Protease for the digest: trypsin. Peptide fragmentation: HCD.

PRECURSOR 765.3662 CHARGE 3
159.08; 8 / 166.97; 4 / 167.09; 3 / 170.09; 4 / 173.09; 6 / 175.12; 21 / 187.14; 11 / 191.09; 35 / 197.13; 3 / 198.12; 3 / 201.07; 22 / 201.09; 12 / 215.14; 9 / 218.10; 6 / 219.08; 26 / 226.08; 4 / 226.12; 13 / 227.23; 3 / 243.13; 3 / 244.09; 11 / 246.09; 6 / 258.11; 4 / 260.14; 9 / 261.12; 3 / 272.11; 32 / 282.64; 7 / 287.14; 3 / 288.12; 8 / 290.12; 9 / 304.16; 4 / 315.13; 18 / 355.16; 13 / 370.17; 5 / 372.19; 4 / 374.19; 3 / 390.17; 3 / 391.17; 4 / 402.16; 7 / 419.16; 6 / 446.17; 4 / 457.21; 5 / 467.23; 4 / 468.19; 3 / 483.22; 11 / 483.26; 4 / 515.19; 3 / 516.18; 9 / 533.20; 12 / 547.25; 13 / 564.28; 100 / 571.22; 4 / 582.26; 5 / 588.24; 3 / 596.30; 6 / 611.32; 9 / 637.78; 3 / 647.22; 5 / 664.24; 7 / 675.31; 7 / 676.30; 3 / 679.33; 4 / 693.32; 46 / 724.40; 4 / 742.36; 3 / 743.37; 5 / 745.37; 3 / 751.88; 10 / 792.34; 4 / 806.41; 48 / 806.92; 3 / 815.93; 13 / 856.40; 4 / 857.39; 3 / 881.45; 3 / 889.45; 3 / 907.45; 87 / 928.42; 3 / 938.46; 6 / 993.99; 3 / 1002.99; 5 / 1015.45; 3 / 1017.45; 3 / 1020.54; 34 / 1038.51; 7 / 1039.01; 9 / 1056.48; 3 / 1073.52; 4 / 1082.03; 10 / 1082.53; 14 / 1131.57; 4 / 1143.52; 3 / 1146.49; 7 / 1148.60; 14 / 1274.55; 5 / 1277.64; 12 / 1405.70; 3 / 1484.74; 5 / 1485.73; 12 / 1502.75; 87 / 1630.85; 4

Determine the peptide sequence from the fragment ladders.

Precursor: m/z 765.3662; charge: 3+; neutral mass: 2293.077 Da.

y ladder from the C-terminus, baseline water + proton = 19.018:
y1 175.12: +156.10 = R
y2 304.16: +129.04 = E
y3 467.23: +163.07 = Y
y4 564.28: +97.05 = P
y5 693.32: +129.04 = E
y6 806.41: +113.09 = L/I
y7 907.45: +101.04 = T
y8 1020.54: +113.09 = L/I
y9 1148.60: +128.06 = Q
y10 1277.64: +129.04 = E
y11 1405.70: +128.06 = Q
y12 1502.75: +97.05 = P
y13 1630.85: +128.10 = K
MH+ exceeds the last y ion by 663.23, corresponding to a stretch of undetermined residues

b series | from N-terminus | start H+ (1.007):
b2 219.08: +218.07 = a gap that may be A + M(+15.99), or M + S (this step gives no order)
b3 290.12: +71.04 = A
b4 419.16: +129.04 = E
b5 533.20: +114.04 = N
b6 664.24: +131.04 = M
b7 792.34: +128.10 = K
b9 1017.45: +225.11 = a gap that may be P + Q (this step gives no order)
b10 1146.49: +129.04 = E
b11 1274.55: +128.06 = Q

The steps fix [gap 218.07]AENMKPQEQLTLEPYER, where a mass stands for residues that they leave open. Mass does not tell L from I, so L stands for either.

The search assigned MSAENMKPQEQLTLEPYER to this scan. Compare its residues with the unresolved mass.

- MS: calculated 218.073, observed 218.07
Peptide mass: 2293.072 Da (calculated).

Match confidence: 99%
Explained peaks:
ion	m/z
internal SA	159.08
internal AE-CO	173.09
y1	175.12
internal LT-CO	187.14
a2	191.09
internal LT-H2O	197.13
internal PQ-CO	198.12
b2-H2O	201.07
internal AE	201.09
internal LT	215.14
internal NM-CO	218.10
b2	219.08
internal EN-H2O	226.08
internal PQ	226.12
internal LE	243.13
internal EN	244.09
internal NM	246.09
internal QE	258.11
internal MK	260.14
internal PY	261.12
b3-H2O	272.11
y4^2	282.64
y2-NH3	287.14
internal SAE	288.12
b3	290.12
y2	304.16
internal AEN	315.13
internal PQE	355.16
internal NMK	374.19
internal EPY	390.17
a4	391.17
internal SAEN	402.16
b4	419.16
internal AENM	446.17
y3	467.23
internal PQEQ	483.22
internal KPQE	483.26
b5-H2O	515.19
b5-NH3	516.18
b5	533.20
y4-NH3	547.25
y4	564.28
internal PQEQL	596.30
b11^2	637.78
b6-NH3	647.22
b6	664.24
y5-H2O	675.31
y5	693.32
y12-NH3^2	743.37
y12^2	751.88
b7	792.34
y6	806.41
y13-H2O^2	806.92
y13^2	815.93
b15-NH3^2	857.39
y14^2	881.45
y7	907.45
y15^2	938.46
y16-H2O^2	993.99
y16^2	1002.99
b9	1017.45
y8	1020.54
y17^2	1038.51
y17^2 M+1	1039.01
y18-NH3^2	1073.52
y18^2	1082.03
y18^2 M+1	1082.53
y9-NH3	1131.57
b10	1146.49
y9	1148.60
b11	1274.55
y10	1277.64
y11	1405.70
y12-H2O	1484.74
y12-NH3	1485.73
y12	1502.75
y13	1630.85